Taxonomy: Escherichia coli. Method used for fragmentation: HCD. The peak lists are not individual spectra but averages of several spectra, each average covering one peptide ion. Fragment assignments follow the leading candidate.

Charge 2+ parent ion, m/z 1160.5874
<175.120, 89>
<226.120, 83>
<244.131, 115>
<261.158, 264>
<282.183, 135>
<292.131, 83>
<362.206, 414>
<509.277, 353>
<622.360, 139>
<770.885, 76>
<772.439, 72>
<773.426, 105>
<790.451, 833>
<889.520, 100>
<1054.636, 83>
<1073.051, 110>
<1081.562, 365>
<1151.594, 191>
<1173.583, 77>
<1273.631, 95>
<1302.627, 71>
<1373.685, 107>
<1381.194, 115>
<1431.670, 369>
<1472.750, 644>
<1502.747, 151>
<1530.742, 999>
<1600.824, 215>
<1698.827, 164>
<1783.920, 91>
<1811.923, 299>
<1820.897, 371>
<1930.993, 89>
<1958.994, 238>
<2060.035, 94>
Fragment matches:
226.12	int. APG
244.13	y2-17
261.16	y2
282.18	int. PAL
362.21	y3
509.28	y4
622.36	y5
772.44	y7-18
773.43	y7-17
790.45	y7
889.52	y8
1073.05	y19-17^2
1081.56	y19^2
1151.59	parent-18^2
1173.58	b11
1302.63	b12
1431.67	b13
1502.75	a14
1530.74	b14
1698.83	b16
1783.92	a17
1811.92	b17
1930.99	a18
1958.99	b18
2060.04	b19
Rank 1: SAPGTMMILRDEEVPALFTNK 0.90
Mods: none
Explained intensity: 76%
Bonds covered: 9 of 20
Residues the ladder does not order: S1-A2, P3-D11, P15-A16, N20-K21